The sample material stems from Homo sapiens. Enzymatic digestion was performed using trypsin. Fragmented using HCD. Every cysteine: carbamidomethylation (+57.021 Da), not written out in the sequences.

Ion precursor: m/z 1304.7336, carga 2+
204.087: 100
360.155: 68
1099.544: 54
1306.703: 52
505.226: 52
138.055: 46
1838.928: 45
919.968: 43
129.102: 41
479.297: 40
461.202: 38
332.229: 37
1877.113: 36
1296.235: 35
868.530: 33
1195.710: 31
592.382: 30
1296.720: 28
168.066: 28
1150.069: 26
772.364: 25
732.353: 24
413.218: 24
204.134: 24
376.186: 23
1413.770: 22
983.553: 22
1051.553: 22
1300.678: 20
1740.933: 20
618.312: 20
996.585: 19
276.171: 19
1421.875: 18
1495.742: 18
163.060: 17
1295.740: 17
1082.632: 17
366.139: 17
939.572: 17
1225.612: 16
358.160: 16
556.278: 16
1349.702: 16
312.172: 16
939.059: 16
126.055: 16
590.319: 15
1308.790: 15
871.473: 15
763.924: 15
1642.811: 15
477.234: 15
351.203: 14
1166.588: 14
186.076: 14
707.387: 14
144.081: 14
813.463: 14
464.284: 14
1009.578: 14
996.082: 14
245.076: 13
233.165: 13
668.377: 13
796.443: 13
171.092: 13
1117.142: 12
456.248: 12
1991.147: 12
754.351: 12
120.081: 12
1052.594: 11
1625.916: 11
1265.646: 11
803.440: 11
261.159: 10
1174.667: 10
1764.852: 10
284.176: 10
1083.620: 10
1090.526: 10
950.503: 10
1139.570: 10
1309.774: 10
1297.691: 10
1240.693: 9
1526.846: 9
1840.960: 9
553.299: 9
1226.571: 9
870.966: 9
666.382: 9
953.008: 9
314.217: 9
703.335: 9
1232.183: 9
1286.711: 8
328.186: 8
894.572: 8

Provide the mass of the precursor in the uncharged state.
Neutral mass = 2 × (m/z − 1.00728) = 2607.453 Da.

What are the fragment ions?
y2 = 204.134, y3 = 332.229, y4 = 479.297, y5 = 592.382, y7 = 868.530, y8 = 983.553, y9 = 1082.632, y10 = 1195.710, y11 = 1308.790, y12 = 1421.875, y16 = 1877.113, y16²⁺ = 939.059, y17 = 1991.147, y17²⁺ = 996.082, y19²⁺ = 1117.142, y20²⁺ = 1174.667, b2 = 261.159, b3 = 376.186, b4 = 505.226, b5 = 618.312, b6 = 732.353, b11 = 1300.678, b12 = 1413.770, b12²⁺ = 707.387, b13 = 1526.846, b13²⁺ = 763.924, b14 = 1625.916, b14²⁺ = 813.463, b15 = 1740.933, b15²⁺ = 870.966, y1-H2O = 129.102, y3-H2O = 314.217, a2 = 233.165, a4 = 477.234, a5 = 590.319, parent-H2O²⁺ = 1295.740, parent-NH3²⁺ = 1296.235, LVD internal = 328.186, DEI internal = 358.160, PETK internal = 456.248, immonium F = 120.081, b15²⁺+i = 871.473, y17²⁺+i = 996.585

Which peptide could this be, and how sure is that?
LFDEINPETKLILVDYILFKGK (confidence 99%)